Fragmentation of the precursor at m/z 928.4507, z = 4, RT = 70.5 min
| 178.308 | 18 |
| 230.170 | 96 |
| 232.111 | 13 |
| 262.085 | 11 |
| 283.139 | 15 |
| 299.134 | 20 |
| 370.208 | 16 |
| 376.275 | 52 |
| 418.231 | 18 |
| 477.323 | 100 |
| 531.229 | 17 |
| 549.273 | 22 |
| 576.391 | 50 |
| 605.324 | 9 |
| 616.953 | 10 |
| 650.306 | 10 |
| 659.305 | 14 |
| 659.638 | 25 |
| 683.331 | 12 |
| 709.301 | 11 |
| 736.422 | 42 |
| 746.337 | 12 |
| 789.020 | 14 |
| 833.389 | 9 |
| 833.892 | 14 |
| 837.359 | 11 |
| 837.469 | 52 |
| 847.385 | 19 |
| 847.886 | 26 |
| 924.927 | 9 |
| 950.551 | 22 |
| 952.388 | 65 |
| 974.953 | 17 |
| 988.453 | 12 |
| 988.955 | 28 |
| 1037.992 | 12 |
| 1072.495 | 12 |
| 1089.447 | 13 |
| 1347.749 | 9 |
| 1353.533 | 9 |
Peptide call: [+229.1629]-GMMC[+57.0215]QDHSC[+57.0215]K[+229.1629]PGQVC[+57.0215]EPSGGVLTC[+57.0215]VTK[+229.1629] (confidence 99%)
Chemical formula: C144[13C]12H259N40[15N]3O48S6
Monoisotopic mass: 3709.7786 Da
Precursor mass error: -1.3 ppm
Matched intensity: 80%
Order not fixed by the main ion series: G1-M2, S8-K10, P11-Q13, C15-E16, P17-V21
Ions assigned: 376.275 is y1 | 477.323 is y2 | 576.391 is y3 | 736.422 is y4 | 837.469 is y5 | 950.551 is y6 | 1347.749 is y11 | 418.231 is b2 | 549.273 is b3 | 709.301 is b4 | 837.359 is b5 | 952.388 is b6 | 1089.447 is b7 | 847.385 is b10++ | 988.453 is b13++ | 659.305 is b13+++ | 1037.992 is b14++ | 262.085 is TC[+57.0215] internal | 283.139 is PGQ internal | 299.134 is PSGG internal | 605.324 is SC[+57.0215]K[+229.1629] internal | 230.170 is tag ion | 659.638 is b13+++ isotope | 847.886 is b10++ isotope | 988.955 is b13++ isotope

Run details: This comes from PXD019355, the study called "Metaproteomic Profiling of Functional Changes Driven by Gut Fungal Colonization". organism=Mus musculus. Recorded for this sample: material: jejunal tissue. The sample was digested using trypsin. Fragmentation: HCD; instrument: Orbitrap Fusion Lumos.